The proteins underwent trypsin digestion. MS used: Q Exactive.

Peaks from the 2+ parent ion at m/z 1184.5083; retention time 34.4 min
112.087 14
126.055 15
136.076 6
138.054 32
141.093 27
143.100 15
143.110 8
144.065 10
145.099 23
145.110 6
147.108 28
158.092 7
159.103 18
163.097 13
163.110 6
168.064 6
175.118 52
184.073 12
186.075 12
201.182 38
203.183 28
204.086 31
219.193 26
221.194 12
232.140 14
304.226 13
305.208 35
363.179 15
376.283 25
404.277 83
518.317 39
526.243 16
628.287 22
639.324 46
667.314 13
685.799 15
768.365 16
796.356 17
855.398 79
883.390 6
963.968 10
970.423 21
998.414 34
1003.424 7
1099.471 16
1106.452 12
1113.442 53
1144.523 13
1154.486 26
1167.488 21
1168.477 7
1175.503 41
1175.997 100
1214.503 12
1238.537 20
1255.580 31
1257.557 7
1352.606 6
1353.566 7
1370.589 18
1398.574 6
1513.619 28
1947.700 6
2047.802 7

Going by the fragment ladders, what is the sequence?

Precursor m/z 1184.5083 at 2+ works out to 2367.002 Da neutral mass.

y ions in order from the C-terminus, measured from water plus a proton (19.018):
y1 175.118: +156.100 = R
y2 232.140: +57.022 = G
y3 363.179: +131.039 = M
y4 526.243: +163.064 = Y
y5 639.324: +113.081 = L/I
y6 768.365: +129.041 = E
y7 855.398: +87.033 = S
y8 970.423: +115.025 = D
y10 1255.580: +285.157 = possibly E + R, or V + W
y11 1370.589: +115.009 = D
Subtract the last y ion from the whole peptide (MH+): 997.42 = a gap, not read here

The b series is read from the N-terminus and starts from a proton (1.007):
b1 404.277: +403.270 = V with the terminal +304.21
b2 518.317: +114.040 = N
b3 667.314: +148.997 = C(+45.99)
b4 796.356: +129.042 = E
b5 883.390: +87.034 = S
b6 998.414: +115.024 = D
b7 1113.442: +115.028 = D
b9 1398.574: +285.132 = possibly E + R, or V + W
b10 1513.619: +115.045 = D

What the steps support is (itraq8)-VNC(mmts)ESDD[285.132]DSELYMGR; they leave the rest open. I and L are not distinguished.

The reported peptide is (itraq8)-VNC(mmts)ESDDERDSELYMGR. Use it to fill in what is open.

Gap 285.132 -> ER (285.144)
Its calculated mass is 2367.008 Da, and the precursor gives 2367.002.

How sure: confident, 99%
Fragment assignments:
mz,ion
1175.997,prec-NH3²⁺
404.277,b1
855.398,y7
1113.442,b7
175.118,y1
639.324,y5
1175.503,prec-H2O²⁺
518.317,b2
305.208,tag ion
998.414,b6
1255.580,y10
1513.619,b10
376.283,a1
628.287,y10²⁺
970.423,y8
1238.537,y10-NH3
1370.589,y11
796.356,b4
526.243,y4
768.365,y6
685.799,y11²⁺
363.179,y3
232.140,y2
112.087,Imm-R-NH3
667.314,b3
1353.566,y11-NH3
1003.424,b14²⁺
158.092,y1-NH3
136.076,Imm-Y
1947.700,y16-NH3
883.390,b5
1398.574,b9